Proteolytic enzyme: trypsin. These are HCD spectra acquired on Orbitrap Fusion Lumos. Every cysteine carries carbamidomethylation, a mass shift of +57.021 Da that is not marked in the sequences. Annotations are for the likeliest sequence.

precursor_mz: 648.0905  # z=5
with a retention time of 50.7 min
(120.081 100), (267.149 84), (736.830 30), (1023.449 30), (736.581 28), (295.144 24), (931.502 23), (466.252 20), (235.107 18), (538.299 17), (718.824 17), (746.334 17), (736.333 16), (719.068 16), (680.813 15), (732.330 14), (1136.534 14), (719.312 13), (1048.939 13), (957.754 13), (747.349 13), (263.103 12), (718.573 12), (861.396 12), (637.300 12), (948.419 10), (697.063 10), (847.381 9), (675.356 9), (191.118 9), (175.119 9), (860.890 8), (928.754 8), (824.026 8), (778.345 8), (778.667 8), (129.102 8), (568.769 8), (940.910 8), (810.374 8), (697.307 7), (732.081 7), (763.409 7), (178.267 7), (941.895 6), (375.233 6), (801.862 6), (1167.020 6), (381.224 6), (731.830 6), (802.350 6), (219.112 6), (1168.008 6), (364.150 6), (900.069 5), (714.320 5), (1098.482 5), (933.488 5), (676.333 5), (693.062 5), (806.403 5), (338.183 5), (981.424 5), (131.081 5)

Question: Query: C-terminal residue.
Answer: It is arginine (R).

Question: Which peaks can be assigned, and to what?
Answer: 175.12 y1 | 375.23 y3 | 538.30 y4 | 675.36 y5 | 338.18 y5^2 | 806.40 y6 | 1023.45 y8 | 1136.53 y9 | 568.77 y9^2 | 637.30 y10^2 | 680.81 y11^2 | 746.33 y12^2 | 810.37 y13^2 | 860.89 y14^2 | 940.91 y15^2 | 1048.94 y17^2 | 1098.48 y18^2 | 1167.02 y19^2 | 778.35 y19^3 | 824.03 y20^3 | 928.75 y23^3 | 957.75 y24^3 | 981.42 y25^3 | 295.14 b2 | 948.42 y7-H2O | 801.86 y13-NH3^2 | 267.15 a2 | 191.12 int(FA-CO) | 219.11 int(FA) | 120.08 imm. F | 861.40 y14^2 iso1

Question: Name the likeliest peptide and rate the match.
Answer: FFASSNLHHVSECTQMSHLGCMHYTVR (0.99)

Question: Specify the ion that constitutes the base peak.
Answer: It is imm. F at m/z 120.081: the immonium ion of phenylalanine.